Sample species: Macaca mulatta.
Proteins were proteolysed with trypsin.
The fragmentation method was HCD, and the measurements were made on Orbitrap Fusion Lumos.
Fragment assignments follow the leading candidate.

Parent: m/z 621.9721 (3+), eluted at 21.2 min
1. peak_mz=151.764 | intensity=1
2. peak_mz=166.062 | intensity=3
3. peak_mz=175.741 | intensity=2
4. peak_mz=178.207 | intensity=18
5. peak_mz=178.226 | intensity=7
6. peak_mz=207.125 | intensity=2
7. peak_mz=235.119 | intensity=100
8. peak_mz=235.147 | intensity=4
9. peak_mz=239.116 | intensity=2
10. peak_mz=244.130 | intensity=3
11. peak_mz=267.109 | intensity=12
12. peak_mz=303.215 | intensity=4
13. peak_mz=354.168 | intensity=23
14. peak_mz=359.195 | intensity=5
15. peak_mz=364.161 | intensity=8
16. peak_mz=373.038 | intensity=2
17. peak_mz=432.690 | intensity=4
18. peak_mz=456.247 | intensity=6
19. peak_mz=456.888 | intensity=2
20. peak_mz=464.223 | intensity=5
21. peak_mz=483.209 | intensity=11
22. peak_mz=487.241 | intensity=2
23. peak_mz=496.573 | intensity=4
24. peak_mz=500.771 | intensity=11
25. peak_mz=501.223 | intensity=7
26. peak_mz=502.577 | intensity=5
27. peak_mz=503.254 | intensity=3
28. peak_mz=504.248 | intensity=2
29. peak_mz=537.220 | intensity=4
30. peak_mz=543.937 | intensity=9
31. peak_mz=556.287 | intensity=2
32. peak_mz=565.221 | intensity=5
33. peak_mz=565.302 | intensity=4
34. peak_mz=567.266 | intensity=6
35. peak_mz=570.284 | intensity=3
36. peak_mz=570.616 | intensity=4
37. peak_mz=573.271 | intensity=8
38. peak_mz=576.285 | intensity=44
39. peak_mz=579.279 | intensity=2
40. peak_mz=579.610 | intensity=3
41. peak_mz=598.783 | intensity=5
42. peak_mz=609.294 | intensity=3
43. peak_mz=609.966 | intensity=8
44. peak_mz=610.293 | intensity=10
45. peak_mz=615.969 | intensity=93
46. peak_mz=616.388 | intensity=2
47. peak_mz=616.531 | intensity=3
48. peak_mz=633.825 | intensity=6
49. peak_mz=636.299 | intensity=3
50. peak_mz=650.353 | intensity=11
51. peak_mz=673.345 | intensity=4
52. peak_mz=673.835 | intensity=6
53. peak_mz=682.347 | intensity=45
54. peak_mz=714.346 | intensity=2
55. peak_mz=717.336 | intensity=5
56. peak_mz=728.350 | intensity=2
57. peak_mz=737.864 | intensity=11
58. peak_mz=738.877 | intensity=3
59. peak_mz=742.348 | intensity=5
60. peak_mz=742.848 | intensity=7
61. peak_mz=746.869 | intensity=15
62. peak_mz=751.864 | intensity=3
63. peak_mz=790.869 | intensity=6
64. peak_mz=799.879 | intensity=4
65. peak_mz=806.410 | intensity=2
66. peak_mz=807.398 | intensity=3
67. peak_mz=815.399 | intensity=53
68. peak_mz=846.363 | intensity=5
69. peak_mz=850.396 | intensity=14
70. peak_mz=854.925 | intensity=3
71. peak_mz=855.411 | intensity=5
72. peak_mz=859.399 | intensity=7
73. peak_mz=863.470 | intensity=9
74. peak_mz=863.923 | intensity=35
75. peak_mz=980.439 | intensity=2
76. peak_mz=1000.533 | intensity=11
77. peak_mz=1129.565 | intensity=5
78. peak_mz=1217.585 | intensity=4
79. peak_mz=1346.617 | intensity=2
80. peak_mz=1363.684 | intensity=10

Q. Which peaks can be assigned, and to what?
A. a2 = 207.13, b2 = 235.12, int(HE-28) = 239.12, y2-18 = 244.13, int(HE) = 267.11, b3-18 = 354.17, y3 = 359.20, int(PHE) = 364.16, b7^2+ = 432.69, y4 = 456.25, b4-18 = 483.21, y9^2+ = 500.77, b4 = 501.22, int(PPPPD) = 504.25, y14^3+ = 543.94, y10-18^2+ = 556.29, y15^3+ = 576.29, b10-18^2+ = 598.78, prec-18^3+ = 615.97, y11^2+ = 633.83, y6 = 650.35, y12-18^2+ = 673.35, y12-17^2+ = 673.84, y12^2+ = 682.35, int(PHEHGR) = 714.35, y13-18^2+ = 737.86, y13^2+ = 746.87, y14^2+ = 815.40, b7-18 = 846.36, b15-18^2+ = 850.40, y15-18^2+ = 854.93, y15-17^2+ = 855.41, b15^2+ = 859.40, y8 = 863.47, y15^2+ = 863.92, y9 = 1000.53, y10 = 1129.57, y12 = 1363.68

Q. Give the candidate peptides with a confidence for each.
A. HPHEPHEHGRPPPPDK (0.99)